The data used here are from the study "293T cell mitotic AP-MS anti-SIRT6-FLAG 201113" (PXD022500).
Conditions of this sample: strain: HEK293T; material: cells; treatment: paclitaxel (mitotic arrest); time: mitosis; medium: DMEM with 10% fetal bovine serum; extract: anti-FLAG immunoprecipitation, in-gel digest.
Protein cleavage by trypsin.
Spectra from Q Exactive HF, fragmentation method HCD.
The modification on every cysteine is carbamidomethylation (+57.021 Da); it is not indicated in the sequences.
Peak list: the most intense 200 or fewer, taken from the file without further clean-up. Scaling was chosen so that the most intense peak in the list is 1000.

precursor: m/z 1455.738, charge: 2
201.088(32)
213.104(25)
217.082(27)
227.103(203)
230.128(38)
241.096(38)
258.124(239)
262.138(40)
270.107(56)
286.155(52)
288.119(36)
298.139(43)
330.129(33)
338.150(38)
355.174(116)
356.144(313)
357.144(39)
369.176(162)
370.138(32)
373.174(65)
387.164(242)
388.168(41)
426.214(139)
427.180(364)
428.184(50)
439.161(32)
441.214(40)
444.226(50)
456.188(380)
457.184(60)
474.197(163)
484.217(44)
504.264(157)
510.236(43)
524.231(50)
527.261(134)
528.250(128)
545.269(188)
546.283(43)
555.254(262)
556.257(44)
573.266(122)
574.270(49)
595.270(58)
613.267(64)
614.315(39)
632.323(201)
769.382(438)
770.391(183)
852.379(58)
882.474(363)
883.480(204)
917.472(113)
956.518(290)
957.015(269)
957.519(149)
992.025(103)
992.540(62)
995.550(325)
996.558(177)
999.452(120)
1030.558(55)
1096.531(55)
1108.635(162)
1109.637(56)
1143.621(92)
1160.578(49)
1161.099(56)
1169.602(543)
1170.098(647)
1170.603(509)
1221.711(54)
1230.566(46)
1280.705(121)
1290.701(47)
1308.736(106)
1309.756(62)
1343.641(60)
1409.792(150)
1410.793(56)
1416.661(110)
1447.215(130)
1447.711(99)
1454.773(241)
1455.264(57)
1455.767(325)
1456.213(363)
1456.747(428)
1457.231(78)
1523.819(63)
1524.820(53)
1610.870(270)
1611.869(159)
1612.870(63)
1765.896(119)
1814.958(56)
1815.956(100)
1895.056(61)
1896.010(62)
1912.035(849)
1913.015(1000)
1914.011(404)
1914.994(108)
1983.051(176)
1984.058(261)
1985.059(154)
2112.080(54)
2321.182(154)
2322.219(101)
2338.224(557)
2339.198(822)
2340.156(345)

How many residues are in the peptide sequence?
Peptide length = 26 residues.

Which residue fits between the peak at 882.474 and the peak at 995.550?
The difference is 113.076, which corresponds to leucine or isoleucine (L/I), residue mass 113.084.

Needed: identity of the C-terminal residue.
The residue is lysine (K).

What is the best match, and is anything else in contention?
WAESVPEEAPGFSNTSLIILHQLEDK
Certainty: high, 99%

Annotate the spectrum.
201.09 is int AE; 217.08 is int ES; 227.10 is int PE; 230.13 is a(2)+; 258.12 is b(2)+; 262.14 is y(2)+; 270.11 is int AES-H2O; 288.12 is int AES; 298.14 is int EAP; 330.13 is int EEA; 356.14 is int PEE; 373.17 is y(3)-H2O+; 387.16 is b(3)+; 388.17 is b(3)+ isotope; 427.18 is int PEEA; 428.18 is int PEEA isotope; 456.19 is b(4)-H2O+; 474.20 is b(4)+; 504.26 is y(4)+; 524.23 is int PEEAP; 545.27 is a(5)+; 555.25 is b(5)-H2O+; 556.26 is b(5)-H2O+ isotope; 573.27 is b(5)+; 574.27 is b(5)+ isotope; 614.32 is y(5)-H2O+; 632.32 is y(5)+; 769.38 is y(6)+; 770.39 is y(6)+ isotope; 882.47 is y(7)+; 883.48 is y(7)+ isotope; 956.52 is y(17)++; 957.02 is y(17)++ isotope; 957.52 is y(17)++ 2nd isotope; 992.03 is y(18)++; 995.55 is y(8)+; 996.56 is y(8)+ isotope; 999.45 is b(9)+; 1108.64 is y(9)+; 1109.64 is y(9)+ isotope; 1160.58 is y(21)-H2O++; 1161.10 is y(21)-NH3++; 1169.60 is y(21)++; 1170.10 is y(21)++ isotope; 1170.60 is y(21)++ 2nd isotope; 1221.71 is y(10)+; 1308.74 is y(11)+; 1409.79 is y(12)+; 1410.79 is y(12)+ isotope; 1447.22 is parent-NH3++; 1447.71 is parent-NH3++ isotope; 1523.82 is y(13)+; 1524.82 is y(13)+ isotope; 1610.87 is y(14)+; 1611.87 is y(14)+ isotope; 1612.87 is y(14)+ 2nd isotope; 1814.96 is y(16)+; 1815.96 is y(16)+ isotope; 1912.04 is y(17)+; 1983.05 is y(18)+; 1984.06 is y(18)+ isotope; 1985.06 is y(18)+ 2nd isotope; 2112.08 is y(19)+; 2321.18 is y(21)-NH3+; 2338.22 is y(21)+

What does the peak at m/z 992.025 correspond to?
The ion at m/z 992.025 is y(18)++, corresponding to the last 18 residues (APGFSNTSLIILHQLEDK), charge 2+.

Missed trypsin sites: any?
None.